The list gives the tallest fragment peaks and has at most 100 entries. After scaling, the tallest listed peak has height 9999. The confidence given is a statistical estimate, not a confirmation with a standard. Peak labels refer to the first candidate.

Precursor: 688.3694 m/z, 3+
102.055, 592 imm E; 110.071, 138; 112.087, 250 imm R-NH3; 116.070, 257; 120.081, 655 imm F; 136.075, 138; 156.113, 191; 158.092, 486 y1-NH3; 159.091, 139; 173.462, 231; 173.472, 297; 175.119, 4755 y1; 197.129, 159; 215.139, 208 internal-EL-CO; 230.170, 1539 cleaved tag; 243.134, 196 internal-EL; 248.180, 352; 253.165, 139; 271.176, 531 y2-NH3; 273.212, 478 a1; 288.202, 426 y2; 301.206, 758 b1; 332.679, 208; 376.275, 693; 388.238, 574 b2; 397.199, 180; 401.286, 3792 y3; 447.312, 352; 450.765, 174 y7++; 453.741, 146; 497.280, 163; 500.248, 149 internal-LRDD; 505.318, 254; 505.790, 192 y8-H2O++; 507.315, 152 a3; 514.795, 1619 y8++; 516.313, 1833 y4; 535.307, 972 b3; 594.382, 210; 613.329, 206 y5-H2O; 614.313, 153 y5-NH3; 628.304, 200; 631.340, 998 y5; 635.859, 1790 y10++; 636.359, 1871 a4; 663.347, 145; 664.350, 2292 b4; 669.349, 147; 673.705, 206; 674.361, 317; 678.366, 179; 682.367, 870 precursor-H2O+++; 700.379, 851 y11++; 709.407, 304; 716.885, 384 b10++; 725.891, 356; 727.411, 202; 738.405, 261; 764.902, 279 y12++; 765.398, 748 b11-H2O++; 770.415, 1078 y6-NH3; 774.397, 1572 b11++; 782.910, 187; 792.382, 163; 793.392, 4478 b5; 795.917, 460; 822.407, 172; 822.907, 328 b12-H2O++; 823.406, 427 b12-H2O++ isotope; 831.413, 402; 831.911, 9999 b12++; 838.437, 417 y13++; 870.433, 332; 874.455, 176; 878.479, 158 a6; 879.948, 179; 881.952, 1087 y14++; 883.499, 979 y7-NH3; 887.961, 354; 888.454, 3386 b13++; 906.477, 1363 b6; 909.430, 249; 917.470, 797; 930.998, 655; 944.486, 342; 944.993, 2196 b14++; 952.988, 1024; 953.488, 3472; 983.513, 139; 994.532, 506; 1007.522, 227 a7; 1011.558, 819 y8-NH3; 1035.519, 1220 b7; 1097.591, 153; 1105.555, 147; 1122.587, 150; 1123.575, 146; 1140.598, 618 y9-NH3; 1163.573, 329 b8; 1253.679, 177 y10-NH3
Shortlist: {"[TMT6plex]-ASFEELEQLRDDIIR": "99%"}
Elemental formula: C87[13C]4H148N23[15N]O30
Intensity explained: 79%
Bond coverage: 13 of 14
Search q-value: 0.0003
From protein: Putative GTP-binding protein (CTHT_0013010, G0S1B5)
Location: 88-102
Species: Chaetomium thermophilum
Neutral mass: 2062.086 Da
Order taken from the database: L9-R10

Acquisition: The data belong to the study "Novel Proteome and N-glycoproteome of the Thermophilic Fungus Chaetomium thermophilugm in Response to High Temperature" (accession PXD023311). The sample was obtained from Thermochaetoides thermophila. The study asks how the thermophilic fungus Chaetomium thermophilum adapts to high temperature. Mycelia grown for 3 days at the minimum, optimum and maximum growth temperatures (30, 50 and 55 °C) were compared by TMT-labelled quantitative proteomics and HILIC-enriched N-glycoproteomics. Sample details: strain: CGMCC 3.17990; material: mycelium; medium: CCM medium; time: 3 days growth; temperature: 30, 50 and 55 °C mixed in one TMT set; fraction: 12. Peptides were produced with trypsin as the protease. Instrument: Q Exactive Plus; fragmentation: HCD.